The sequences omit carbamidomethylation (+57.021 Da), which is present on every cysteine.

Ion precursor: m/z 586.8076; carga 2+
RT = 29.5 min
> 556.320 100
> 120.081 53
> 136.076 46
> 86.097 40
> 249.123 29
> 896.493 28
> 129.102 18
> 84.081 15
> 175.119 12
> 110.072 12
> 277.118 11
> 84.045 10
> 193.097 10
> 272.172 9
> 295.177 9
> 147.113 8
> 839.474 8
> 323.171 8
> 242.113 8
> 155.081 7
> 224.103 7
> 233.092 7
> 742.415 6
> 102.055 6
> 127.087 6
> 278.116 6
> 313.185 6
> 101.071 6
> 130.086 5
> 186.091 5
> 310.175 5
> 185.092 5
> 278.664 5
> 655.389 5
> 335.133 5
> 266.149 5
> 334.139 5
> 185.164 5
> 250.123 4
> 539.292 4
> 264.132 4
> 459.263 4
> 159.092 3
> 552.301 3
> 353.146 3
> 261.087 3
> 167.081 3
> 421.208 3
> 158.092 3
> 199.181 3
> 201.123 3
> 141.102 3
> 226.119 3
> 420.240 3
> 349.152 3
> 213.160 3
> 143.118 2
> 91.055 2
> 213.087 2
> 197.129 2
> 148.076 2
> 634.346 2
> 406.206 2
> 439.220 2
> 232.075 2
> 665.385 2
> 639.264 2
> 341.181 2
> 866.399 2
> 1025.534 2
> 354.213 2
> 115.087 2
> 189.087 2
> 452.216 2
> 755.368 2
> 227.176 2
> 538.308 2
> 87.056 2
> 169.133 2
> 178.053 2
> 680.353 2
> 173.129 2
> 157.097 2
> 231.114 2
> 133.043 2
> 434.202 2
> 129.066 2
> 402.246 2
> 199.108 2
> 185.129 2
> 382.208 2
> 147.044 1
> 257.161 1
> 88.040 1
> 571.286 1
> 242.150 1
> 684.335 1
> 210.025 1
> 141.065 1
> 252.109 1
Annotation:
84.045: E-H2O immonium
86.097: L/I immonium
102.055: E immonium
120.081: F immonium
127.087: int. GP-CO
155.081: int. GP
157.097: int. PS-CO
158.092: y(1)-NH3
167.081: int. PS-H2O
169.133: int. VP-CO
175.119: y(1)
185.092: int. PS
197.129: int. VP
224.103: int. GPS-H2O
242.113: int. GPS
249.123: a(2)
277.118: b(2)
278.664: y(6)^2+
334.139: b(3)
341.181: int. GPSV
382.208: int. PGGGL
402.246: y(4)
420.240: y(9)^2+
459.263: y(5)
539.292: y(6)-NH3
556.320: y(6)
655.389: y(7)
742.415: y(8)
839.474: y(9)
896.493: y(10)
1025.534: y(11)
Peptide candidates: {"FEGPSVPGGGLR": "99%"}
Monoisotopic mass: 1171.5986 Da
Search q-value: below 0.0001
Protein match: Pre-mRNA cleavage complex 2 protein Pcf11 (PCF11, O94913)
Residues: 1008-1019
Observed mass: 1171.601 Da
Residues whose order the peaks leave open: G9-L11

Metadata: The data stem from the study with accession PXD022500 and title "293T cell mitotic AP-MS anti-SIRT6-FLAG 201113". The biological material was derived from Homo sapiens. Recorded for this sample: strain: HEK293T; material: cells; treatment: paclitaxel (mitotic arrest); time: mitosis; medium: DMEM with 10% fetal bovine serum; extract: anti-FLAG immunoprecipitation, in-gel digest. Proteolysis: trypsin. Run on Q Exactive HF, fragmented with HCD.